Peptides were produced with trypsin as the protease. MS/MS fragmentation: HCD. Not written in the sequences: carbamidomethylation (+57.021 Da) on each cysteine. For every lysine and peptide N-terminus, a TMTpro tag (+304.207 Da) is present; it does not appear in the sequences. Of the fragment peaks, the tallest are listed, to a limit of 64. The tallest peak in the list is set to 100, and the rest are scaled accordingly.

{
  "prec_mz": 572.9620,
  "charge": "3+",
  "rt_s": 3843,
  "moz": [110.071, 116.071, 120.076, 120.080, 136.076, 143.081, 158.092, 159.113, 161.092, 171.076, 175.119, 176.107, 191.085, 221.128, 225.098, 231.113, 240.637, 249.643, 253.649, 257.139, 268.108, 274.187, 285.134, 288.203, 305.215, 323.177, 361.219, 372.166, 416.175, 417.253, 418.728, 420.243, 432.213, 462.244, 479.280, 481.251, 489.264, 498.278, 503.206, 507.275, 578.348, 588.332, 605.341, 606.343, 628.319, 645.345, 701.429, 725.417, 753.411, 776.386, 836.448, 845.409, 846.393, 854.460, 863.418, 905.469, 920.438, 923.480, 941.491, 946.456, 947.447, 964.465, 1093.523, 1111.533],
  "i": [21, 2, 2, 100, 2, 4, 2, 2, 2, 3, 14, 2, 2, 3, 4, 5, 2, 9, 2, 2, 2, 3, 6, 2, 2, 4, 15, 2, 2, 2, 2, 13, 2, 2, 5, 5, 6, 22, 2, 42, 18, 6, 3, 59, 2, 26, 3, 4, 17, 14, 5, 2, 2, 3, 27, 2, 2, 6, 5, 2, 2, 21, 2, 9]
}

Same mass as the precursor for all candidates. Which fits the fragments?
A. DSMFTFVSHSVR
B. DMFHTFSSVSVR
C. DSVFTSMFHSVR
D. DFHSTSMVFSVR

Answer: C
Matched b and y ions stand at 7 for A, 4 for B, 18 for C and 4 for D.

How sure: 99%
Peak identities:
ion	m/z
imm. H	110.071
imm. F	120.080
y1-NH3	158.092
y1	175.119
int HS	225.098
y4-H2O++	240.637
y4++	249.643
int FH-CO	257.139
y2	274.187
int FH	285.134
whole tag	305.215
y5++	323.177
y3	361.219
int FHS	372.166
int MFH	416.175
b1	420.243
y7++	432.213
a2	479.280
y4-NH3	481.251
b2-H2O	489.264
y4	498.278
int SMFH	503.206
b2	507.275
a3	578.348
b3-H2O	588.332
b3	606.343
y5-NH3	628.319
y5	645.345
a4	725.417
b4	753.411
y6	776.386
b5-H2O	836.448
y7-H2O	845.409
y7-NH3	846.393
b5	854.460
y7	863.418
b6-H2O	923.480
b6	941.491
y8-H2O	946.456
y8-NH3	947.447
y8	964.465
y9-H2O	1093.523
y9	1111.533